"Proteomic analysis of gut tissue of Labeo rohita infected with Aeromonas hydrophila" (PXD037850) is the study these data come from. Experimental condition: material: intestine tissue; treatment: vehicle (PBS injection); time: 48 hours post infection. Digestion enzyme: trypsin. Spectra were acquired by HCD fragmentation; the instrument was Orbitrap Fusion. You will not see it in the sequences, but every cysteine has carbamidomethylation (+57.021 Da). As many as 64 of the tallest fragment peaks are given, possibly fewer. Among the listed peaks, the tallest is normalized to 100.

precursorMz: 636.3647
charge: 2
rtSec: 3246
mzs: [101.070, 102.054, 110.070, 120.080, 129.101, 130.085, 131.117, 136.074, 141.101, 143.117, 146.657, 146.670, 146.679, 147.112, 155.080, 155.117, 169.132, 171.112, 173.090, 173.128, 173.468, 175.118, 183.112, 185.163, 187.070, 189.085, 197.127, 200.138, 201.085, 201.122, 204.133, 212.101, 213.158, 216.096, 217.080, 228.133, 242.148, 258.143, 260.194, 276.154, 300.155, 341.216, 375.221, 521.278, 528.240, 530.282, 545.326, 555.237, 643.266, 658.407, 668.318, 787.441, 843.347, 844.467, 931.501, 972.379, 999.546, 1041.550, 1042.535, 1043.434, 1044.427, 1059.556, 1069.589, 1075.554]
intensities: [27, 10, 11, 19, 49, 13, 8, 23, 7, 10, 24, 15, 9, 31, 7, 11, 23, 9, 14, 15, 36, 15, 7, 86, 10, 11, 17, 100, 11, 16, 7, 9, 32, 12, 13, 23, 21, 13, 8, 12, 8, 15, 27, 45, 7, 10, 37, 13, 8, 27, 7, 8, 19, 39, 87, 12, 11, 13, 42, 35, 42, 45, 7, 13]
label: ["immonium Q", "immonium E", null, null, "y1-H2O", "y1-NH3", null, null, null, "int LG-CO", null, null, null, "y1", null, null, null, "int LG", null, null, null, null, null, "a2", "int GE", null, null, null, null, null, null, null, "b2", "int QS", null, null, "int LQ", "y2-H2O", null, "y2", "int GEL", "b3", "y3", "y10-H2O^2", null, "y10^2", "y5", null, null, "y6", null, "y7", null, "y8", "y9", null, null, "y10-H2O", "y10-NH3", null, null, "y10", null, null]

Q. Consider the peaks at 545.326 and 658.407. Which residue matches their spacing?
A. Peak-to-peak difference 113.081; matches leucine or isoleucine (L/I), residue mass 113.084.

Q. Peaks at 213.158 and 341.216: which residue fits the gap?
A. The gap is 128.058, which matches glutamine (Q), residue mass 128.059.

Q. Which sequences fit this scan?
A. VLQSGELGIVEK - 99%